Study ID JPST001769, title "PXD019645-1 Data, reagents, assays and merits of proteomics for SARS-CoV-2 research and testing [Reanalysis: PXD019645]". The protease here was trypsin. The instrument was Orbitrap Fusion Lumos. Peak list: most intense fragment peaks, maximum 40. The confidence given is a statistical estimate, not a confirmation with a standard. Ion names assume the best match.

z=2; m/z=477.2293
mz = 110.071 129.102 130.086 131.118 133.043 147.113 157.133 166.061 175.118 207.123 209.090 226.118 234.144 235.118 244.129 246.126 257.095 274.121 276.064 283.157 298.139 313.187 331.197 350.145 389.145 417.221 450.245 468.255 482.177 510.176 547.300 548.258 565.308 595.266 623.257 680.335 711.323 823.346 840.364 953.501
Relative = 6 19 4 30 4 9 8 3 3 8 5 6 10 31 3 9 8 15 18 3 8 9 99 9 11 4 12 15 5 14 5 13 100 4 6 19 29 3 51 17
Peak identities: 147.11 is y1; 234.14 is y2; 331.20 is y3; 468.26 is y4; 565.31 is y5; 283.16 is y5^2; 680.34 is y6; 840.36 is y7; 274.12 is b2; 389.15 is b3; 623.26 is b5; 129.10 is y1-H2O; 130.09 is y1-NH3; 313.19 is y3-H2O; 450.25 is y4-H2O; 226.12 is y4-NH3^2; 547.30 is y5-H2O; 823.35 is y7-NH3; 246.13 is a2; 595.27 is a5; 207.12 is internal-PH-CO; 235.12 is internal-PH; 276.06 is internal-C(+57.02)D; 350.15 is internal-DPH; 510.18 is internal-C(+57.02)DPH; 110.07 is imm. H; 133.04 is imm. C(cam)
Rank 1: LC(+57.02)DPHPSK
Assignment confidence: 0.99
Explained intensity: 79%
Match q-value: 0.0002
Residues whose order the peaks leave open: none